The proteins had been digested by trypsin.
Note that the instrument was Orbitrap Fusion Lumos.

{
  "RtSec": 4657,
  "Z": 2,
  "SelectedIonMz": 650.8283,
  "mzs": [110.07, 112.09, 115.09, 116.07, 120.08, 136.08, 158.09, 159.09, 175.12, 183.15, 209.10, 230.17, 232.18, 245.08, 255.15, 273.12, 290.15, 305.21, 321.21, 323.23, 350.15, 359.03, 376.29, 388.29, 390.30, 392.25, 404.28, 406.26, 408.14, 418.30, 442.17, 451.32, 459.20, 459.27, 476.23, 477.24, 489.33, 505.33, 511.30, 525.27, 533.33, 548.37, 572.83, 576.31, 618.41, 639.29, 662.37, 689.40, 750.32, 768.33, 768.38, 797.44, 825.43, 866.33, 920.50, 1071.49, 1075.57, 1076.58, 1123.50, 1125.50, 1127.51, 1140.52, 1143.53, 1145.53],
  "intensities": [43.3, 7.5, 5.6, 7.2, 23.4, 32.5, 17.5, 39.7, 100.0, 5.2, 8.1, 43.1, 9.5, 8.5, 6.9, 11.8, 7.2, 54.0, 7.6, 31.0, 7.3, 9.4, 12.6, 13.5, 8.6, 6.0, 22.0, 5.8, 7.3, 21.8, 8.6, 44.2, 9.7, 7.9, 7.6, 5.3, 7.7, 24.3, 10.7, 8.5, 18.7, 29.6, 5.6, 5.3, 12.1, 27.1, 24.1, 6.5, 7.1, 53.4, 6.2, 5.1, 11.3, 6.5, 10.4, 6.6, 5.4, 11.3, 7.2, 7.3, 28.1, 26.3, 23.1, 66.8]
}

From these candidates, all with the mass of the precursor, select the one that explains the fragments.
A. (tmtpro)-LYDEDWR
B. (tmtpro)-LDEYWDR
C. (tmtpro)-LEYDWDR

Answer: B ((tmtpro)-LDEYWDR). Ion types: b and y; matched: 4 for A, 9 for B and 5 for C.

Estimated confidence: confident
Marked peaks:
ion	m/z
y1+	175.12
tag ion	305.21
y5+	768.33
W immonium	159.09
Y immonium	136.08
y4+	639.29
a2+	505.33
b3+	662.37
b1+	418.30
b2+	533.33
y1-NH3+	158.09
y2-NH3+	273.12
b4+	825.43
y3-NH3+	459.20
a1+	390.30
y3+	476.23
R-NH3 immonium	112.09
internal-DEY	408.14
y2+	290.15
y5-H2O+	750.32
y6-NH3+	866.33
a4+	797.44